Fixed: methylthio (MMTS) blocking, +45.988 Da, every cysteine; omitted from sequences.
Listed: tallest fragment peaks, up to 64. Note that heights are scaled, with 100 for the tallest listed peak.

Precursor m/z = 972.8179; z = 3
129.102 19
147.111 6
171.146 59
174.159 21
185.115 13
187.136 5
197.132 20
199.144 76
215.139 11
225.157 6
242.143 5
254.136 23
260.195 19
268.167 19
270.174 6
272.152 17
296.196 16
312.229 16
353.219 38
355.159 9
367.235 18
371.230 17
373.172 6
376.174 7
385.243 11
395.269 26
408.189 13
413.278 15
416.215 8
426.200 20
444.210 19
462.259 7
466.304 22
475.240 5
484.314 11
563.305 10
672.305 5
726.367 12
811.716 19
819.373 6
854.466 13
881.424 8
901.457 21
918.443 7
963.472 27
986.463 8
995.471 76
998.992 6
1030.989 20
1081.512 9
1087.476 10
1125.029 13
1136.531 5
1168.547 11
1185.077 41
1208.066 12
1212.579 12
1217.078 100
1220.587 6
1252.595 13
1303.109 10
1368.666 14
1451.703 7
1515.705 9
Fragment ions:
147.111: y1
260.195: y2
462.259: y4
563.305: y5
726.367: y6
854.466: y7
1212.579: y10
1368.666: y12
1515.705: y13
881.424: y15++
995.471: y17++
1030.989: y18++
1081.512: y19++
1125.029: y20++
1168.547: y21++
1217.078: y22++
1252.595: y23++
1303.109: y24++
199.144: b2
312.229: b3
413.278: b4
484.314: b5
129.102: y1-H2O
1451.703: y13-CH4SO
963.472: y17-CH4SO++
986.463: y17-H2O++
998.992: y18-CH4SO++
1185.077: y22-CH4SO++
1208.066: y22-H2O++
1220.587: y23-CH4SO++
395.269: b4-H2O
466.304: b5-H2O
215.139: int IT
355.159: int EDK-H2O
373.172: int EDK
385.243: int VITA
444.210: int PSSTA
475.240: int PMFV
Putative IDs:
* VVITAPSSTAPMFVM[+15.9949]GVNEDKYTSDLK (confidence 99%)
Molecular formula: C128H206N30O43S2; Explained intensity: 64%; Cleavages seen: 19 of 26; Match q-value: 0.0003; Protein: Glyceraldehyde-3-phosphate dehydrogenase (TDH3, A6ZUK2); Residues: 117-143; Taxon: Saccharomyces cerevisiae; Precursor neutral mass: 2915.432 Da; Stretches of unproven order: P11-M12, F13-V14, G16-V17, N18-D20, S24-D25

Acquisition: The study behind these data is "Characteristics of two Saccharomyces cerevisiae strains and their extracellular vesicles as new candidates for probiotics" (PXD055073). This one is from Saccharomyces cerevisiae. The sample: material: extracellular vesicles. The sample was digested using trypsin. Analysis was carried out on Q Exactive.